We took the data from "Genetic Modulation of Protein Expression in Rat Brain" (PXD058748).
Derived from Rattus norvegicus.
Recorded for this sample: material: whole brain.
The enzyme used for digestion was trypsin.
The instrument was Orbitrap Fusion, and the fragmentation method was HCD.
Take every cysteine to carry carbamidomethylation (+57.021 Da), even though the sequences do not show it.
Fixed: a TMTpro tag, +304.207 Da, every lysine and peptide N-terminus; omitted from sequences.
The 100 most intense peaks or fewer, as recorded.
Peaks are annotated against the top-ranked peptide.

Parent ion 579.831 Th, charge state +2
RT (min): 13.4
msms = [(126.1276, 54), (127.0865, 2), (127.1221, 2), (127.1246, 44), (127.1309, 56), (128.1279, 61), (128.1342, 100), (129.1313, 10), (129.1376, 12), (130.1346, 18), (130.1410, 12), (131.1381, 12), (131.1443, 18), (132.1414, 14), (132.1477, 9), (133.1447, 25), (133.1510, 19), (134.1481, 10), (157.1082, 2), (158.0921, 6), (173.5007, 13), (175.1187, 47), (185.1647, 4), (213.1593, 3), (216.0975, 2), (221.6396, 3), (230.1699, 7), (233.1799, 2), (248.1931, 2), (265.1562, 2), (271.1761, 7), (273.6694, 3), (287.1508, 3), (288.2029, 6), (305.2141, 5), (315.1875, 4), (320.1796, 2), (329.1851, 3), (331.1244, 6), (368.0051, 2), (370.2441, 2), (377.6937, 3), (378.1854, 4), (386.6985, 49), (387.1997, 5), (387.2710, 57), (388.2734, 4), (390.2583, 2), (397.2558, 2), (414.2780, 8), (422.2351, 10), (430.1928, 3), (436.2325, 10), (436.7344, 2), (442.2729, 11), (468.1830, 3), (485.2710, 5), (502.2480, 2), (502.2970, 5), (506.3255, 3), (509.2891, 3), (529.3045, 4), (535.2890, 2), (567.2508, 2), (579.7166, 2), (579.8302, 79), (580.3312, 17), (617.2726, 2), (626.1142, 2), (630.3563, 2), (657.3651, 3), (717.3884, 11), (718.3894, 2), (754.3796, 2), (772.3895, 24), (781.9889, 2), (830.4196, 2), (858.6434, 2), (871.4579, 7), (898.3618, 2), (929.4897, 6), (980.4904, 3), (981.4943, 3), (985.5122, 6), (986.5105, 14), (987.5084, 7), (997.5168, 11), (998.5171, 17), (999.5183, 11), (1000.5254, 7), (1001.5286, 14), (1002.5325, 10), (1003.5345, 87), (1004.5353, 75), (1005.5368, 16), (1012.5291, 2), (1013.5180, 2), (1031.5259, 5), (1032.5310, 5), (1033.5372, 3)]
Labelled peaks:
128.13  reporter ion
579.83  parent++
128.13  reporter ion
387.27  y3
127.13  reporter ion
126.13  reporter ion
386.70  b4++
175.12  y1
127.12  reporter ion
133.14  reporter ion
772.39  b4
133.15  reporter ion
131.14  reporter ion
130.13  reporter ion
580.33  parent++ 13C
132.14  reporter ion
131.14  reporter ion
129.14  reporter ion
130.14  reporter ion
442.27  b1
717.39  y6
134.15  reporter ion
129.13  reporter ion
436.23  b5++
132.15  reporter ion
414.28  a1
871.46  b5
271.18  y2-NH3
158.09  y1-NH3
331.12  int SQD
288.20  y2
485.27  y4-NH3
502.30  y4
387.20  b4++ 13C
305.21  intact tag
185.16  int VL-CO
388.27  y3 13C
529.30  b2
378.19  b4-NH3++
377.69  b4-H2O++
213.16  int VL
430.19  int SQDV
657.37  b3
718.39  y6 13C
436.73  b5++ 13C
216.10  int SQ
630.36  y5
754.38  b4-H2O
370.24  y3-NH3
157.11  y1-H2O
127.12  reporter ion
Putative peptide: HSQDVLR
Match confidence: 99%
PTMs: only the fixed ones
Bond coverage: 6 of 6
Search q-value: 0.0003
From protein: Calcium-dependent secretion activator 1 (Cadps, Q62717)
Organism: Rattus norvegicus
Observed mass: 1157.647 Da
Residues the ladder does not order: none